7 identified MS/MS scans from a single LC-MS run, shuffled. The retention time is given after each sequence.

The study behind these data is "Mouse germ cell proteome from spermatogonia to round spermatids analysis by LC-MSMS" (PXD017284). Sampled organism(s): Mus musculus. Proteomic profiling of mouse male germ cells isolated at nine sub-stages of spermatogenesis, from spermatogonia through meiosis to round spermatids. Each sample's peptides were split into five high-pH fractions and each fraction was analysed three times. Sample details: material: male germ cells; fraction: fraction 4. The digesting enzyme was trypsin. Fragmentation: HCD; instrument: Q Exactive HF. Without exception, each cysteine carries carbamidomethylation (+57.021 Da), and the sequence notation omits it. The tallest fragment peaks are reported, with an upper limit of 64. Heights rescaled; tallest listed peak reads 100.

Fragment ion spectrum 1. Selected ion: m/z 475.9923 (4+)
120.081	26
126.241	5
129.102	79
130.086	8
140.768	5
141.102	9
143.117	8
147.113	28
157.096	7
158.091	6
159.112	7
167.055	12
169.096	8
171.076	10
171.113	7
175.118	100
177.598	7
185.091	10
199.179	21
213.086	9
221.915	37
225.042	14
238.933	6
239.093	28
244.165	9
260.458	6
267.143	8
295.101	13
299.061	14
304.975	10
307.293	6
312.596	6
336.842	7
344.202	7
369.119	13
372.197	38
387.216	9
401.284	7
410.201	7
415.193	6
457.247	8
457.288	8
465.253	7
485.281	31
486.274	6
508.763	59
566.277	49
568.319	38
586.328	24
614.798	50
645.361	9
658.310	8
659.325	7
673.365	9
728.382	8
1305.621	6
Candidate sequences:
- RQSLTSPDSQSTRPANR 0.99
Fragment ions:
y1 175.118
y4 457.247
y8(2+) 465.253
y9(2+) 508.763
y10(2+) 566.277
y11(2+) 614.798
y11(3+) 410.201
y12(2+) 658.310
b3 372.197
b4 485.281
b5 586.328
b6 673.365
y1-NH3 158.091
b3-H2O(2+) 177.598
b5-H2O 568.319
a3 344.202
a4 457.288
a6 645.361
internal PA-CO 141.102
internal SP-CO 157.096
internal PA 169.096
internal SP 185.091
internal PD 213.086
Recorded at 16.1 min

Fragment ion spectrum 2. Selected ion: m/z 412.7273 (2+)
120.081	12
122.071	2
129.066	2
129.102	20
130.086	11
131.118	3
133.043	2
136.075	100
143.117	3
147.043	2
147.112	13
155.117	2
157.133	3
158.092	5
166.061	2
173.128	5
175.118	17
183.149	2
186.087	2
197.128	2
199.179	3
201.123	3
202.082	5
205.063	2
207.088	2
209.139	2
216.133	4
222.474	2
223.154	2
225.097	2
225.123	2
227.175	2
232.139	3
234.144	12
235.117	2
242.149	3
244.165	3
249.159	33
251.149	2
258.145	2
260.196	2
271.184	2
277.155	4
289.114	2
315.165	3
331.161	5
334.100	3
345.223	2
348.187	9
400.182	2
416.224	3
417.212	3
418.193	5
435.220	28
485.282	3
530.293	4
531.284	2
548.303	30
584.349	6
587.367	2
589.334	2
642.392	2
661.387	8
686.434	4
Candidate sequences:
- YLISNSK 0.99
Fragment ions:
y1 147.112
y2 234.144
y3 348.187
y4 435.220
y5 548.303
y6 661.387
b2 277.155
y1-H2O 129.102
y1-NH3 130.086
y2-H2O 216.133
y3-NH3 331.161
y4-H2O 417.212
y4-NH3 418.193
y5-H2O 530.293
a2 249.159
internal IS-CO 173.128
internal LI-CO 199.179
internal IS 201.123
internal SN 202.082
internal LI 227.175
internal SNS 289.114
internal ISN 315.165
Imm-Y 136.075
Recorded at 22.8 min

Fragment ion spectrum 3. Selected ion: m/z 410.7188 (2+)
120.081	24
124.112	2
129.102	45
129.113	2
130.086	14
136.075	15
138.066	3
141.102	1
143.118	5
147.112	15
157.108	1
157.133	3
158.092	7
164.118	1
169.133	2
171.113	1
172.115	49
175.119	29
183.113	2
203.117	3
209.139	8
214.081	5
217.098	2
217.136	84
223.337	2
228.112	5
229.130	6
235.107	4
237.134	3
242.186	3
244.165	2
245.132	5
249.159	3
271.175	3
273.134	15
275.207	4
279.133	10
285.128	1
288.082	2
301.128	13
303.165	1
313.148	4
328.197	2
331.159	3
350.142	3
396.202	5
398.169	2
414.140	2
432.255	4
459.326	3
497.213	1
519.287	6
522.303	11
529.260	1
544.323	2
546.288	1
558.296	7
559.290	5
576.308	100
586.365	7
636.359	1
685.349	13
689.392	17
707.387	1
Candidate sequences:
- MIGSSVAR 0.99
Fragment ions:
y1 175.119
y4 432.255
y5 519.287
y6 576.308
y7 689.392
b2 245.132
y1-H2O 157.108
y1-NH3 158.092
y2-NH3 229.130
y3-NH3 328.197
y6-H2O 558.296
a2 217.136
internal IG-CO 143.118
internal IG 171.113
internal GSSV 331.159
Imm-R 129.113
Recorded at 21.3 min

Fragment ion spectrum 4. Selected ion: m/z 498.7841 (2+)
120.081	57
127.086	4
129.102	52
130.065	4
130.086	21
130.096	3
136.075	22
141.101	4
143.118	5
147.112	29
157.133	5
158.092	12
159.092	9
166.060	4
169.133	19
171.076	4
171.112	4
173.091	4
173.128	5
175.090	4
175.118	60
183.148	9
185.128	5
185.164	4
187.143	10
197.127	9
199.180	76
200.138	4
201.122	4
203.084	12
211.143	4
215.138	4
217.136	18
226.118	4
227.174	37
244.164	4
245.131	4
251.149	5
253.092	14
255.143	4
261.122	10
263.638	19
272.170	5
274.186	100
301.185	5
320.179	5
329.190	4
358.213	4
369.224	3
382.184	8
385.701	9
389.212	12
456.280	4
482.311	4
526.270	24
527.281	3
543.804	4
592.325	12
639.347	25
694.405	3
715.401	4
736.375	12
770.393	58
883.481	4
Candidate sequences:
- LIMLHDVR 0.99
Fragment ions:
y1 175.118
y2 274.186
y3 389.212
y4 526.270
y4(2+) 263.638
y5 639.347
y5(2+) 320.179
y6 770.393
y6(2+) 385.701
y7 883.481
b2 227.174
b3 358.213
y1-NH3 158.092
a2 199.180
internal IM-CO 217.136
internal IM 245.131
internal LH 251.149
internal HD 253.092
Recorded at 40.8 min

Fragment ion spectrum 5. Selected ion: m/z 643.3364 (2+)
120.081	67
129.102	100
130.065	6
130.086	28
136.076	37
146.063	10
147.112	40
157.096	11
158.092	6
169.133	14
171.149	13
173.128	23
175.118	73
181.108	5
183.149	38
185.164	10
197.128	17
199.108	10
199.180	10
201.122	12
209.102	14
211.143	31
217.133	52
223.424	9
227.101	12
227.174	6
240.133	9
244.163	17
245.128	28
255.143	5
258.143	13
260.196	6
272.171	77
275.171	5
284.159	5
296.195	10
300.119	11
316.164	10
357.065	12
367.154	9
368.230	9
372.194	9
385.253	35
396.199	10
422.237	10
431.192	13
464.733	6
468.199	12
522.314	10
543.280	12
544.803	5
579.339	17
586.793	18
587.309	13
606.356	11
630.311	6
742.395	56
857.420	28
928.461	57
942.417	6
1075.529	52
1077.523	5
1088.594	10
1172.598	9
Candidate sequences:
- LPFADYGHPLR 0.99
Fragment ions:
y1 175.118
y3 385.253
y4 522.314
y5 579.339
y6 742.395
y7 857.420
y8 928.461
y8(2+) 464.733
y9 1075.529
y10(2+) 586.793
b2 211.143
y1-NH3 158.092
y3-NH3 368.230
a2 183.149
internal PF-CO 217.133
internal PF 245.128
internal PFA 316.164
internal PFAD 431.192
Imm-F 120.081
Imm-Y 136.076
Recorded at 52.0 min

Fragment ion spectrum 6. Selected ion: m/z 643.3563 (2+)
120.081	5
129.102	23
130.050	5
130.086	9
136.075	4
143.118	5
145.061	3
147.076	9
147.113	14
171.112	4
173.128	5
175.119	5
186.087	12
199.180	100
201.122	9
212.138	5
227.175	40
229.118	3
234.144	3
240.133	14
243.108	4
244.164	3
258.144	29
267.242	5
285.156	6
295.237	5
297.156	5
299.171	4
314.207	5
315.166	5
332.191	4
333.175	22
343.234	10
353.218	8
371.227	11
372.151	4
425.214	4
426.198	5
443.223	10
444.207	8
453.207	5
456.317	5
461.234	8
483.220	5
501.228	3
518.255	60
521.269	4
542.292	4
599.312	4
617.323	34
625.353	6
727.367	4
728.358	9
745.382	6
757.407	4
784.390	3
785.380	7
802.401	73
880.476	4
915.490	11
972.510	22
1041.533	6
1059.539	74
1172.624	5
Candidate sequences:
- LLSGLGQVGQGEK 0.99
Fragment ions:
y1 147.113
y3 333.175
y4 461.234
y5 518.255
y6 617.323
y7 745.382
y8 802.401
y9 915.490
y10 972.510
y11 1059.539
y12 1172.624
b2 227.175
b3 314.207
b4 371.227
y1-H2O 129.102
y1-NH3 130.086
y2-H2O 258.144
y3-H2O 315.166
y4-H2O 443.223
y4-NH3 444.207
y5-NH3 501.228
y6-H2O 599.312
y7-H2O 727.367
y7-NH3 728.358
y8-H2O 784.390
y8-NH3 785.380
y11-H2O 1041.533
y11-H2O(2+) 521.269
b4-H2O 353.218
a2 199.180
a4 343.234
internal GL-CO 143.118
internal SG 145.061
internal GL 171.112
internal LS-CO 173.128
internal GQ 186.087
internal LS 201.122
internal GQG 243.108
internal GQV 285.156
internal LGQ 299.171
internal GQGE 372.151
Recorded at 45.1 min

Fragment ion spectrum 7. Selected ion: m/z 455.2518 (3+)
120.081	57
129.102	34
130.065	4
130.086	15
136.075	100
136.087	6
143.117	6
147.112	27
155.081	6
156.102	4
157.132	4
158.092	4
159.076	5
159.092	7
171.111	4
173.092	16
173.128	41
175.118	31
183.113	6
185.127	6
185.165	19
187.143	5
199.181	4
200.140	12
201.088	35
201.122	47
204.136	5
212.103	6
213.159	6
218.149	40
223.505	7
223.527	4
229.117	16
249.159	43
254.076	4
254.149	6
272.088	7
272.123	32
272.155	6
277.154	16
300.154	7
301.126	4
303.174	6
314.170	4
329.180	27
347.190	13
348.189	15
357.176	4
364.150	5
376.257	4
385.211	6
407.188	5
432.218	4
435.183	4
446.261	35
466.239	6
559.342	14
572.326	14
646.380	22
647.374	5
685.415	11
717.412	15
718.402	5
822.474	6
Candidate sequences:
- YIAEAVASIVEAK 0.99
Fragment ions:
y1 147.112
y2 218.149
y3 347.190
y4 446.261
y5 559.342
y6 646.380
y7 717.412
b2 277.154
b3 348.189
y1-H2O 129.102
y1-NH3 130.086
y2-H2O 200.140
y2-NH3 201.122
y3-H2O 329.180
a2 249.159
internal AV-CO 143.117
internal IA-CO 157.132
internal AS 159.076
internal AV 171.111
internal AE-CO 173.092
internal IA 185.127
internal IV-CO 185.165
internal AE 201.088
internal IV 213.159
internal VE 229.117
internal AEA 272.123
internal EAV 300.154
internal IAE 314.170
Imm-Y 136.075
Recorded at 73.7 min